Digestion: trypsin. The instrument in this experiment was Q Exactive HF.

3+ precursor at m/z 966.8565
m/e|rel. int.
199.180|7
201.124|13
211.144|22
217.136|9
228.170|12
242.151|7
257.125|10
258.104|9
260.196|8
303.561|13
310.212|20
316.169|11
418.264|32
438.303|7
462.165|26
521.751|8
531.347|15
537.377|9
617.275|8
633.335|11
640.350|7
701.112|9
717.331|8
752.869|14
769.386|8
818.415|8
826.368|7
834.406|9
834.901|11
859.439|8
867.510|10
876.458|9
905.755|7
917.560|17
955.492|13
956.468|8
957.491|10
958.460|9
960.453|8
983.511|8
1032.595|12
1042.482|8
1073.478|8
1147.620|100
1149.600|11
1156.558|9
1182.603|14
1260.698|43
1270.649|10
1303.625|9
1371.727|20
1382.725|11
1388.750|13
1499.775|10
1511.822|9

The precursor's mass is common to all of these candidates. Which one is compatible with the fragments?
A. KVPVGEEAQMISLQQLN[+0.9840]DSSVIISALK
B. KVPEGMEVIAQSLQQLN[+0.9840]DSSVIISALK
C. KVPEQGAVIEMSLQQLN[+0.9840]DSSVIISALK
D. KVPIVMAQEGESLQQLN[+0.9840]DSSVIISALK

D

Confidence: near certain
Assignments: y4-NH3²⁺ = 201.124, b2-NH3 = 211.144, b2 = 228.170, LQ internal = 242.151, QQ internal = 257.125, y2 = 260.196, VPI internal = 310.212, y4 = 418.264, b4 = 438.303, y5 = 531.347, b5 = 537.377, PIVMAQ internal = 640.350, b8 = 867.510, b16²⁺ = 876.458, y9 = 917.560, y10 = 1032.595, y11 = 1147.620, b11 = 1182.603, y12 = 1260.698, y13-NH3 = 1371.727, b13 = 1382.725, y13 = 1388.750, y14-NH3 = 1499.775